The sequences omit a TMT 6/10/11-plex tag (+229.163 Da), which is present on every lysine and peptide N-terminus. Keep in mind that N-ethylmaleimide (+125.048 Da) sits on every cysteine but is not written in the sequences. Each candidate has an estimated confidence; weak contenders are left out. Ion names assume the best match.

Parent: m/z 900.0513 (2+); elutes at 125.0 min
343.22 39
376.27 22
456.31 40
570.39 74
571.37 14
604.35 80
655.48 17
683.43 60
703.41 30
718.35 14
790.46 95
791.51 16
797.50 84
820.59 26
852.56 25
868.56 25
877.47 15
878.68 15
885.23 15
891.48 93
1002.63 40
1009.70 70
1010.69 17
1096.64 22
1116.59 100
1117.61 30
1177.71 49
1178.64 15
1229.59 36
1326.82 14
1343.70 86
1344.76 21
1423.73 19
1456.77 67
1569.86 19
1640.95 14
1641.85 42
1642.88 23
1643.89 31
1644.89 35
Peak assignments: 376.27 (y1) | 604.35 (y2) | 703.41 (y3) | 790.46 (y4) | 1002.63 (y6) | 1116.59 (y7) | 1229.59 (y8) | 1343.70 (y9) | 1456.77 (y10) | 343.22 (b1) | 456.31 (b2) | 570.39 (b3) | 683.43 (b4) | 797.50 (b5) | 1009.70 (b7) | 1096.64 (b8) | 1423.73 (b10) | 1326.82 (y9-NH3) | 1177.71 (b9-H2O) | 655.48 (a4) | 868.56 (a6) | 571.37 (b3 M+1) | 791.51 (y4 M+1) | 1010.69 (b7 M+1) | 1117.61 (y7 M+1) | 1178.64 (b9-H2O M+1) | 1344.76 (y9 M+1)
What it could be: {"LININVLSVCK": "high, 99%"}
PTMs: only the fixed ones
Monoisotopic mass: 1798.0792 Da
Error: +4.9 ppm
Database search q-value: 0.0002
Protein match: Very-long-chain 3-oxoacyl-CoA reductase (Hsd17b12, O70503)
Residues: 157-167
Taxon: Mus musculus
Observed mass: 1798.088 Da
Order not fixed by the main ion series: V6-L7

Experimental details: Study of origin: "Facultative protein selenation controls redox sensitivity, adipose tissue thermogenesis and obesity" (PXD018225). The sample is from Mus musculus. Protein digestion was performed with trypsin. The peptide ions were fragmented by CID; the mass spectrometer was LTQ Orbitrap Velos. Fragments were measured at unit resolution, so match them within 0.5 m/z.